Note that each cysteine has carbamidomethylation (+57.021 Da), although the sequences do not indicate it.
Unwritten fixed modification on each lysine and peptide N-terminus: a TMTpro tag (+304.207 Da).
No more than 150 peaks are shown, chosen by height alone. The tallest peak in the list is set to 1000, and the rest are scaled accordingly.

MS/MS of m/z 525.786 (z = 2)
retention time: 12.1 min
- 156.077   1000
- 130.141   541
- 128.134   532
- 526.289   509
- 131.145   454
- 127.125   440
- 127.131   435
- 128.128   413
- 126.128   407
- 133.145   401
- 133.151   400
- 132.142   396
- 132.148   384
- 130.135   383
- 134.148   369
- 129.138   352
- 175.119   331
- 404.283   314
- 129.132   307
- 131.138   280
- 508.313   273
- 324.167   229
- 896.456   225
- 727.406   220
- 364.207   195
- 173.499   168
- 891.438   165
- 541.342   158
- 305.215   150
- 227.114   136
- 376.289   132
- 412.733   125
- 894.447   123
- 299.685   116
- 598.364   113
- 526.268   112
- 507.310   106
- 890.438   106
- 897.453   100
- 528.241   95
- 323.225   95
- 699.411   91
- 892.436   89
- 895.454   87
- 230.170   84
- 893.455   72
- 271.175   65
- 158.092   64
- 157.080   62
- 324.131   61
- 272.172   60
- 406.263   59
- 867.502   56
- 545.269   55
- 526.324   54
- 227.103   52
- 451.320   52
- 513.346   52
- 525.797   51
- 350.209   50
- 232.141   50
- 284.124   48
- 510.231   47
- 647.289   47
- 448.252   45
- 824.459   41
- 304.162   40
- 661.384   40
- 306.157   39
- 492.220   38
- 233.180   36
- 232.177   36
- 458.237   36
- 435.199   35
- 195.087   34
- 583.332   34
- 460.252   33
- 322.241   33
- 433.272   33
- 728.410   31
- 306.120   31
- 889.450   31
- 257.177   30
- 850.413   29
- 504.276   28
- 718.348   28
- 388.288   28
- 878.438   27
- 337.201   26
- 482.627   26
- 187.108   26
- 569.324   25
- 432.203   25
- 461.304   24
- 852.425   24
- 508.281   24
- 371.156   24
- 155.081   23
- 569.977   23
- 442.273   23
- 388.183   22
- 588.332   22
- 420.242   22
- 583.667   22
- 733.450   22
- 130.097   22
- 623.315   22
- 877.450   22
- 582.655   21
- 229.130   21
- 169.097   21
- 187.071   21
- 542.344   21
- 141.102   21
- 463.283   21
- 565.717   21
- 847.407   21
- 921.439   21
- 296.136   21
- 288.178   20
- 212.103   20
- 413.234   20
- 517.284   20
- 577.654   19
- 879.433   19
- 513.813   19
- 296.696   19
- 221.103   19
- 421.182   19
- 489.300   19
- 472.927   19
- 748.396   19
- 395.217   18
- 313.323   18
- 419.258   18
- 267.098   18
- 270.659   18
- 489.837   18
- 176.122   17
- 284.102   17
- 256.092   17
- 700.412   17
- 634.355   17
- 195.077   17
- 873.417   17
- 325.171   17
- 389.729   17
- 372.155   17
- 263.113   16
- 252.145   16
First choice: VHGEPAH
Confidence in the match: 95%
Chemical formula: C40[13C]7H72N12[15N]2O13 | Theoretical neutral mass: 1049.5579 Da | Cleavages seen: 6 of 6 | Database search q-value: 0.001 | From protein: Similar to SUN2 (Predicted), isoform CRA_a (Sun2, A6HST7) | Species: Rattus norvegicus | Order taken from the database: none
Fragment matches: 126.128 reporter, 127.125 reporter, 127.131 reporter, 128.128 reporter, 128.134 reporter, 129.132 reporter, 129.138 reporter, 130.135 reporter, 130.141 reporter, 131.138 reporter, 131.145 reporter, 132.142 reporter, 132.148 reporter, 133.145 reporter, 133.151 reporter, 134.148 reporter, 141.102 int. PA-CO, 156.077 y1, 157.080 y1 isotope, 169.097 int. PA, 187.071 int. GE, 195.087 int. HG, 227.103 int. EP, 227.114 y2, 284.124 int. GEP, 305.215 cleaved tag, 306.120 int. HGE-H2O, 306.157 y3-H2O, 324.131 int. HGE, 324.167 y3, 325.171 y3 isotope, 364.207 b4 2+, 376.289 a1, 404.283 b1, 412.733 b5 2+, 413.234 b5 2+ isotope, 421.182 int. HGEP, 435.199 y4-H2O, 448.252 b6 2+, 492.220 y5-H2O, 510.231 y5, 513.346 a2, 541.342 b2, 542.344 b2 isotope, 598.364 b3, 647.289 y6, 699.411 a4, 700.412 a4 isotope, 727.406 b4, 728.410 b4 isotope, 824.459 b5

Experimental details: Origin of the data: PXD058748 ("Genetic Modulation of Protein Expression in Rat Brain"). This one is from Rattus norvegicus. Conditions of this sample: material: whole brain. The peptides result from digestion with trypsin. The instrument in this experiment was Orbitrap Fusion; ions were fragmented by HCD.